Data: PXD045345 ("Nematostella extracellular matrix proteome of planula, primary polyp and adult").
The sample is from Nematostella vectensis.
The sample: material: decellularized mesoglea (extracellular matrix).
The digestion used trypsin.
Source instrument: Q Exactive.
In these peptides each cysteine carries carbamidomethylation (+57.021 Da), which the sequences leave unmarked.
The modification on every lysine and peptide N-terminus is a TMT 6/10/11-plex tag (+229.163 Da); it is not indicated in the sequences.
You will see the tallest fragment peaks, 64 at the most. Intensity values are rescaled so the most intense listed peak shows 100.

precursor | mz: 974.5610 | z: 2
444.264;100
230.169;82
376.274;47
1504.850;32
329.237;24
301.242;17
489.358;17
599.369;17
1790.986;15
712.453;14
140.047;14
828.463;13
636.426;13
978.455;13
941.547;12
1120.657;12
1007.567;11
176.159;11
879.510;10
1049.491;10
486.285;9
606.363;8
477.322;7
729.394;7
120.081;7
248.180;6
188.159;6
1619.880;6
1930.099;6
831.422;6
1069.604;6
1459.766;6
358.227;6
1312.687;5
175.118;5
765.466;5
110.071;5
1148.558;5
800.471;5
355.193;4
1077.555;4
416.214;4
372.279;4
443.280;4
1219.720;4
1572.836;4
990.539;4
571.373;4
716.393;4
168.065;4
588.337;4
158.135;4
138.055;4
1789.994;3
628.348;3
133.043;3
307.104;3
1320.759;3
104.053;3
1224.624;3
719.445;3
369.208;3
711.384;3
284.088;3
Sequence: VDPSTVIQNEFIK
Est. probability: 99%
Mods: only the fixed ones
Precursor error: -0.4 ppm
Explained intensity: 66%
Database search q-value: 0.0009
Source protein: Alpha-mannosidase (NEMVEDRAFT_v1g244860, A7SFA1)
Protein's organism: Nematostella vectensis
Observed mass: 1947.107 Da
Marked peaks: 444.264 (b2), 230.169 (cleaved tag), 376.274 (y1), 1504.850 (y11), 329.237 (b1), 301.242 (a1), 489.358 (y2), 828.463 (b6), 636.426 (y3), 941.547 (b7), 1120.657 (y7), 1007.567 (y6), 879.510 (y5), 729.394 (b5), 120.081 (imm. F), 1619.880 (y12), 1069.604 (b8), 1459.766 (b11), 1312.687 (b10), 765.466 (y4), 800.471 (a6), 1219.720 (y8), 1572.836 (b12), 990.539 (y6-NH3), 628.348 (b4), 1320.759 (y9), 711.384 (b5-H2O)